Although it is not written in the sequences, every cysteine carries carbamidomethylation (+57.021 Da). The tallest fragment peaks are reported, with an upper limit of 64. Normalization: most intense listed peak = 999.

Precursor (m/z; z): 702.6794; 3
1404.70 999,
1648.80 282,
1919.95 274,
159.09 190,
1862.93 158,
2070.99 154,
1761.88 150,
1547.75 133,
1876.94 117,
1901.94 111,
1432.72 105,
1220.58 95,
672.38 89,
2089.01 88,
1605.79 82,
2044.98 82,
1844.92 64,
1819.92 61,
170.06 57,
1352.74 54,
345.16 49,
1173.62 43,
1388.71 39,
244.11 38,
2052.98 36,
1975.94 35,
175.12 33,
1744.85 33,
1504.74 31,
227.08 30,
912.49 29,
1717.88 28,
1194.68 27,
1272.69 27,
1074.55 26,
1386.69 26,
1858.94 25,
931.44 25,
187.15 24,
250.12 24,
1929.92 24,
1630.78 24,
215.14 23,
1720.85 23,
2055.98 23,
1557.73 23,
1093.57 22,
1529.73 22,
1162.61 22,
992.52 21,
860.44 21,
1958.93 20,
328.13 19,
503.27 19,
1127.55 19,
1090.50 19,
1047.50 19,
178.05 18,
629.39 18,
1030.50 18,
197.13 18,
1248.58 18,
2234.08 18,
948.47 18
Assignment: WGTLTDCVVMRDPQTK(carb)R
Match probability: 0.70
Competing matches: none found
What each peak is:
159.09	imm W
175.12	y1+
187.15	TL-CO internal
197.13	TL-H2O internal
215.14	TL internal
244.11	b2+
345.16	b3+
672.38	y5+
1074.55	y8+
1173.62	y9+
1272.69	y10+
1432.72	y11+
1529.73	y12-H2O+
1547.75	y12+
1630.78	y13-H2O+
1648.80	y13+
1744.85	y14-NH3+
1761.88	y14+
1844.92	y15-H2O+
1862.93	y15+
1901.94	y16-H2O+
1919.95	y16+

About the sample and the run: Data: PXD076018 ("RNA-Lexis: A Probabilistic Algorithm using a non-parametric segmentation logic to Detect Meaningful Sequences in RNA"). Organism of origin: Homo sapiens. Peptides were generated by digestion with trypsin. The instrument was Orbitrap Exploris 480. Multiply charged fragments may be listed at their singly charged m/z, since the data were charge-deconvoluted.